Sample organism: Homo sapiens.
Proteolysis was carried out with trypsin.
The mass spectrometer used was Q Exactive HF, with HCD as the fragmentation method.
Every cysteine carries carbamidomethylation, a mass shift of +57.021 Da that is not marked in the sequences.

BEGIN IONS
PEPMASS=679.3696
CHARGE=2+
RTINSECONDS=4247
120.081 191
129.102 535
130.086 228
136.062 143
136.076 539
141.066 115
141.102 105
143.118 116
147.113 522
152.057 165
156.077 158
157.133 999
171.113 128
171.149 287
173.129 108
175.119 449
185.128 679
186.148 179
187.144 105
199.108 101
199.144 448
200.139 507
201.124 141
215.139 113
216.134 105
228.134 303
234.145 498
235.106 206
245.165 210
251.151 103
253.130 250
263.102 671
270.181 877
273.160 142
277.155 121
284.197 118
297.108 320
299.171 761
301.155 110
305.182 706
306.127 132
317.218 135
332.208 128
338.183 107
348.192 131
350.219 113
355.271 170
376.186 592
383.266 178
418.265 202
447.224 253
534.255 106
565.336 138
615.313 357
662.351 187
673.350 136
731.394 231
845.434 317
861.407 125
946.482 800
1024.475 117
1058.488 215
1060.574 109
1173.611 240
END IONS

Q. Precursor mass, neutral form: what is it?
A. Result 1356.725 Da; calc: (m/z − 1.00728) × 2.

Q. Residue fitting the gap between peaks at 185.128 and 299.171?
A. The two peaks differ by 114.043; this matches asparagine (N), residue mass 114.043.

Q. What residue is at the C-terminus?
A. K, lysine.

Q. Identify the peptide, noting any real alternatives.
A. AINITNGEEVAVK
Reliability: 99%

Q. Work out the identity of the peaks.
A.
ion	m/z
y1-H2O	129.10
y1-NH3	130.09
y1	147.11
a2	157.13
b2	185.13
int. VAV	270.18
b3	299.17
y3	317.22
y7	731.39
y8	845.43
y9	946.48
y11	1173.61

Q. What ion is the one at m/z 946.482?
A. Peak m/z 946.482 -> y9: the last 9 residues (TNGEEVAVK), charge 1+.

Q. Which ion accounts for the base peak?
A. The signal at m/z 157.133 is annotated a2: the first 2 residues (AI), charge 1+, minus CO.

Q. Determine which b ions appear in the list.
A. b2 and b3.